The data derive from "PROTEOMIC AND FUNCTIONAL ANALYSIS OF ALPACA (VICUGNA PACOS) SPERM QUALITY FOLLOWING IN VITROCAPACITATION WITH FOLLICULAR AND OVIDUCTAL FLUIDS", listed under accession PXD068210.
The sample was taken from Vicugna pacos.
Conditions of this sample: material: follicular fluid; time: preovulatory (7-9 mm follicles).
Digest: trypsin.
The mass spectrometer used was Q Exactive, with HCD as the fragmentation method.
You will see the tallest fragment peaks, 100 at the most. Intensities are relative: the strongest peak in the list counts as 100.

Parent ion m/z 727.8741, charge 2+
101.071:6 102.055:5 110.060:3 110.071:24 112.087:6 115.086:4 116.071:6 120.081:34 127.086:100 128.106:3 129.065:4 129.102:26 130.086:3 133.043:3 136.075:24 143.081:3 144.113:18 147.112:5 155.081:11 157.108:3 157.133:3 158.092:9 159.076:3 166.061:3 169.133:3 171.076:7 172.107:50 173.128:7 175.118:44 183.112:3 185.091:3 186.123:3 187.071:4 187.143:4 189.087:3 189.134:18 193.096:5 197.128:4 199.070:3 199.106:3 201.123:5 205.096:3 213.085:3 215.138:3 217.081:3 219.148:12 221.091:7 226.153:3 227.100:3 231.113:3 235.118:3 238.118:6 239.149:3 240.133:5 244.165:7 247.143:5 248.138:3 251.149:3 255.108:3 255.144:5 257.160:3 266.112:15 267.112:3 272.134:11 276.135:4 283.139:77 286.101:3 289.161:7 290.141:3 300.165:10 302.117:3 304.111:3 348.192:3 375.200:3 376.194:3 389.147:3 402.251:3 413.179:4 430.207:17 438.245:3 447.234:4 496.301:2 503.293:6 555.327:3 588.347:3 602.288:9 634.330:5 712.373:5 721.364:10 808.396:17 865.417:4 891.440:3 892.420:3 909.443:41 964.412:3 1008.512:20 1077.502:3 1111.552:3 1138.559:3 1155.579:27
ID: (carb)-KQFVTSSMTINR - 0.60; else K(carb)QFVTSSMTINR - 0.30
Observed mass: 1453.734 Da
Interpreted peaks, assuming the first: imm(Q) (101.071) | imm(R-NH3) (112.087) | imm(F) (120.081) | a1 (144.113) | y1-H2O (157.108) | y1-NH3 (158.092) | int. TS-H2O (171.076) | b1 (172.107) | int. VT-CO (173.128) | y1 (175.118) | int. VT-H2O (183.112) | int. TI-CO (187.143) | int. TS (189.087) | int. TI-H2O (197.128) | int. VT (201.123) | int. TI (215.138) | int. FV-CO (219.148) | int. FV (247.143) | int. QF-CO (248.138) | y2-NH3 (272.134) | int. QF (276.135) | b2-NH3 (283.139) | y2 (289.161) | b2 (300.165) | int. FVT (348.192) | int. QFV (375.200) | b3-NH3 (430.207) | b3 (447.234) | y4 (503.293) | y5 (634.330) | y6 (721.364) | y7 (808.396) | y8-H2O (891.440) | y8-NH3 (892.420) | y8 (909.443) | y9 (1008.512) | y10-NH3 (1138.559) | y10 (1155.579)